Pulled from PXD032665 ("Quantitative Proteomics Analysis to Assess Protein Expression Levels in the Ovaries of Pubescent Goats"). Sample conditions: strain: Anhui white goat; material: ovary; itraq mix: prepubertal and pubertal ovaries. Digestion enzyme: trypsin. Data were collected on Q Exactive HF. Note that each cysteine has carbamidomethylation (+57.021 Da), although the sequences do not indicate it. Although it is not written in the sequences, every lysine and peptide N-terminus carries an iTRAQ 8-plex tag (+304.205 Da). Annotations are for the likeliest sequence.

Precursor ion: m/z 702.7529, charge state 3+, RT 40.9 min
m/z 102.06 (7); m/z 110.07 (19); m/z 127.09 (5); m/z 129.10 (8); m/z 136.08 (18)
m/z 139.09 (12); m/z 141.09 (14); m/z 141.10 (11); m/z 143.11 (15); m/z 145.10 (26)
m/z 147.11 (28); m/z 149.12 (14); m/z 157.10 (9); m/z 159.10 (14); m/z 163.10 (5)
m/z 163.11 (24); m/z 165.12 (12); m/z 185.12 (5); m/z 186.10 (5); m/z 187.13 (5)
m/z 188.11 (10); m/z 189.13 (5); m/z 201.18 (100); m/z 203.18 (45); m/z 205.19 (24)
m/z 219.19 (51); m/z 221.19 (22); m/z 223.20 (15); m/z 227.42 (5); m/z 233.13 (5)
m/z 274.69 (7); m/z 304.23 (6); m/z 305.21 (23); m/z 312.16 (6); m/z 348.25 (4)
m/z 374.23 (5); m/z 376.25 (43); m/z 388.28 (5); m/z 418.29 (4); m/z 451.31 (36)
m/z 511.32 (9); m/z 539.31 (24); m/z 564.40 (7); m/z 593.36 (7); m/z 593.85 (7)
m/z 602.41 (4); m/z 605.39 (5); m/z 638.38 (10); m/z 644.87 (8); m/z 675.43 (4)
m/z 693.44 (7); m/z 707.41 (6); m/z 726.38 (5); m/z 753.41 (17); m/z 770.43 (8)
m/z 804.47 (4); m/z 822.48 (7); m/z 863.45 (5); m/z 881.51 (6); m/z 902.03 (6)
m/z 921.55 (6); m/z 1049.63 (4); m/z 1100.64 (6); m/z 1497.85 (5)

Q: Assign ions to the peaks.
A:
451.31	y1 +K
564.40	y2 +L
693.44	y3 +E
822.48	y4 +E
921.55	y5 +V
376.25	b1 +A
539.31	b2 +Y
638.38	b3 +V
753.41	b4 +D
593.36	b5²⁺ +K
707.41	b7²⁺ +VE
675.43	y3-H2O
804.47	y4-H2O
348.25	a1
511.32	a2
102.06	imm E
136.08	imm Y
305.21	intact tag

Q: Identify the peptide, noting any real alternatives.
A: AYVDKVEELK - 99%

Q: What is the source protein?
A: Acyl-CoA-binding protein (DBI, A0A8C2XT85), residues 151 to 160.

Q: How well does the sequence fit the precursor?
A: Error -6.2 ppm vs. calculated m/z 702.7573.